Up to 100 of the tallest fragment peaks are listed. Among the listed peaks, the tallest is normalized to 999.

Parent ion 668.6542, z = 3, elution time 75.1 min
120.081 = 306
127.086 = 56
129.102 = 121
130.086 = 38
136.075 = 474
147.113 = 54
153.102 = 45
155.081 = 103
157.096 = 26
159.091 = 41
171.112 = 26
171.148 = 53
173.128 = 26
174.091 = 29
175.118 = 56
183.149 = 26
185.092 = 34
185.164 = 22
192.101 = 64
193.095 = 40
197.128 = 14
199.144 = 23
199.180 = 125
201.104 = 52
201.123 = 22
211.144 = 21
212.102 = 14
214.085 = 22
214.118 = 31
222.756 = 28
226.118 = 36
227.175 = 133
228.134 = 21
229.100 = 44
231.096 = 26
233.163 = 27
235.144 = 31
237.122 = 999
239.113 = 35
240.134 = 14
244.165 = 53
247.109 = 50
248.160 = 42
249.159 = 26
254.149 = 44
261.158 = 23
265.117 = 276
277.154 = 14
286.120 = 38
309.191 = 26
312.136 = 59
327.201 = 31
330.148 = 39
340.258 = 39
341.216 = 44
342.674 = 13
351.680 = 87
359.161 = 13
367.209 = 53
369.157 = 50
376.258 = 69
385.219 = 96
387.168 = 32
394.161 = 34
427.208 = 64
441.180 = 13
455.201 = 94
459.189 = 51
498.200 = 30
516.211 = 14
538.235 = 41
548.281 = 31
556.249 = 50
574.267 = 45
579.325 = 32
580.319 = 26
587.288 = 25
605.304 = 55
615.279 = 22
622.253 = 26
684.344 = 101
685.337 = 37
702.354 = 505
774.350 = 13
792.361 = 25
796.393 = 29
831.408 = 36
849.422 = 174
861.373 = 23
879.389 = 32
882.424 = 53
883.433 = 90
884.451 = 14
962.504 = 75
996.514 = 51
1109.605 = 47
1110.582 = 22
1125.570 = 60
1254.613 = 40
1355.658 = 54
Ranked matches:
  TYVGPMTEYLFPGYHTK, 99%
Elemental formula: C95H134N20O26S
Error: -4.5 ppm
Matched intensity: 70%
Bond coverage: 12 of 16
Neutral mass: 2002.941 Da
Order not fixed by the main ion series: T1-Y2, V3-M6
Annotated peaks: 147.113 [y1]; 248.160 [y2]; 385.219 [y3]; 548.281 [y4]; 605.304 [y5]; 702.354 [y6]; 351.680 [y6++]; 849.422 [y7]; 962.504 [y8]; 1125.570 [y9]; 1254.613 [y10]; 1355.658 [y11]; 265.117 [b2]; 879.389 [b8]; 129.102 [y1-H2O]; 130.086 [y1-NH3]; 367.209 [y3-H2O]; 587.288 [y5-H2O]; 684.344 [y6-H2O]; 342.674 [y6-H2O++]; 831.408 [y7-H2O]; 247.109 [b2-H2O]; 861.373 [b8-H2O]; 237.122 [a2]; 127.086 [int GP-CO]; 155.081 [int GP]; 157.096 [int VG]; 201.104 [int PM-CO]; 229.100 [int PM]; 231.096 [int TE]; 233.163 [int LF-CO]; 239.113 [int HT]; 249.159 [int YL-CO]; 254.149 [int VGP]; 261.158 [int LF]; 277.154 [int YL]; 286.120 [int GPM]; 312.136 [int PMT-H2O]; 330.148 [int PMT]; 387.168 [int GPMT]; 394.161 [int TEY]; 455.201 [int PGYH]; 459.189 [int PMTE]; 556.249 [int PGYHT]; 622.253 [int PMTEY]; 120.081 [Imm-F]; 136.075 [Imm-Y]

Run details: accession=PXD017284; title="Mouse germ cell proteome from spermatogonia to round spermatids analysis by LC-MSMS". Source species: Mus musculus. Sample conditions: material: male germ cells; fraction: fraction 5. Proteins were subjected to digestion with trypsin. For these measurements the instrument was Q Exactive HF and fragmentation was done by HCD.